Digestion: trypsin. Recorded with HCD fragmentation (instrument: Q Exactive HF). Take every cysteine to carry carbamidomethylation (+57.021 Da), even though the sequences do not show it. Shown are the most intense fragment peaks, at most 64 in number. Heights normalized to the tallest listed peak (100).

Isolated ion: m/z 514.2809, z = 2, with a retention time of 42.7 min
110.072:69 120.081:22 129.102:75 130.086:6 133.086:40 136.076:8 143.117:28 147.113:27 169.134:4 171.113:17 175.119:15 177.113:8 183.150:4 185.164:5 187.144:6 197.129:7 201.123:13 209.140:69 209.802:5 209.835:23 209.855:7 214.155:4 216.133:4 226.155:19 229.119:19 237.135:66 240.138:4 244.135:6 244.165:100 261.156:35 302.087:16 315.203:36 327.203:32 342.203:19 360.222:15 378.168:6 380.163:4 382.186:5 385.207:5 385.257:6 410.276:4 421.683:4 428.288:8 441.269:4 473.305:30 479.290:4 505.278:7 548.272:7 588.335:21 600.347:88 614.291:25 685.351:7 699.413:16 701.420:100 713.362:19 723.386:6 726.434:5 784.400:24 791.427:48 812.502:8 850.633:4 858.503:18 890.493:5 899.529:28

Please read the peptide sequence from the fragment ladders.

The 2+ precursor at m/z 514.2809 corresponds to a neutral mass of 1026.547 Da.

In the y series, reading runs from the C-terminus and begins at water plus a proton (19.018):
y1 147.113: +128.095 = K
y2 244.165: +97.052 = P
y3 315.203: +71.038 = A
y(n) 791.427: +476.224 = a gap that this step does not resolve
y(n) 890.493: +99.066 = V
Remainder from the last y ion to MH+: 137.06 = H

b ions: N-terminus first, starting mass one proton (1.007):
b2 237.135: +236.128 = possibly H + V
b(n) 614.291: +377.156 = a gap that this step does not resolve
b(n) 713.362: +99.071 = V
b(n) 784.400: +71.038 = A
Remaining mass between the last b ion and MH+ - H2O: 225.14 = possibly K + P

These steps get as far as HV[377.156]VAPK, leaving the gaps open.

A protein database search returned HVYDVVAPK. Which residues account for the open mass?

Gap 377.156 -> YDV (377.159)
The peptide's calculated mass is 1026.550 Da.

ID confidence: 99%
Assignments:
H immonium: 110.07
y1-H2O: 129.10
y1-NH3: 130.09
Y immonium: 136.08
y1: 147.11
a2: 209.14
y2-H2O: 226.16
b2: 237.14
y2: 244.17
y3: 315.20
int VYD: 378.17
b3-H2O: 382.19
int DVVA: 385.21
p-H2O++: 505.28
b5: 614.29
b6: 713.36
b7: 784.40
y7: 791.43
y8: 890.49